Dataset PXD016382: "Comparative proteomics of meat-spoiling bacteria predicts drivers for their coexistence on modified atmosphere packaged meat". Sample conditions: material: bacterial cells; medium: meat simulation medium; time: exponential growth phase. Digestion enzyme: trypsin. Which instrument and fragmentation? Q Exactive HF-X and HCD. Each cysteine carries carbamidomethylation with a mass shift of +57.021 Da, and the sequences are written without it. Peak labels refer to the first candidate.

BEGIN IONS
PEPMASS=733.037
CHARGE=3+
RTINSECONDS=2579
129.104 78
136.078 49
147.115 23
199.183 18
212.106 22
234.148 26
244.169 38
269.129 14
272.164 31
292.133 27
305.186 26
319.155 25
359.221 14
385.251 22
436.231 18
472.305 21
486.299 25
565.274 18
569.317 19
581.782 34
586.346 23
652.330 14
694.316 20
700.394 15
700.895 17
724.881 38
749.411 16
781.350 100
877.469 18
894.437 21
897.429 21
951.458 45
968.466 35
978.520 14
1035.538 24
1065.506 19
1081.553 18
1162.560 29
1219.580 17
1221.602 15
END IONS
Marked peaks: 129.104 y1-H2O, 136.078 immonium Y, 147.115 y1, 212.106 internal PN, 234.148 y2, 269.129 internal GPN, 292.133 internal YQ, 305.186 y3, 436.231 y4, 472.305 b4, 565.274 y5, 569.317 b5-NH3, 581.782 y11^2+, 586.346 b5, 652.330 b12^2+, 694.316 y6, 749.411 b6, 781.350 y7, 877.469 b7, 894.437 y8, 951.458 y9, 978.520 b8, 1035.538 b9, 1065.506 y10, 1162.560 y11, 1219.580 y12
Putative peptide: KVMINYQTGPNGLSEEMASK (99%)
Chemical formula: C93H153N25O32S2
Monoisotopic mass: 2196.0555 Da
Explained intensity: 69%
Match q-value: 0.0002
Protein: Magnesium-transporting ATPase, P-type 1 (mgtA, A0A5F0MDN8)
Taxon: Carnobacterium divergens
Order not shown by the fragments: K1-I4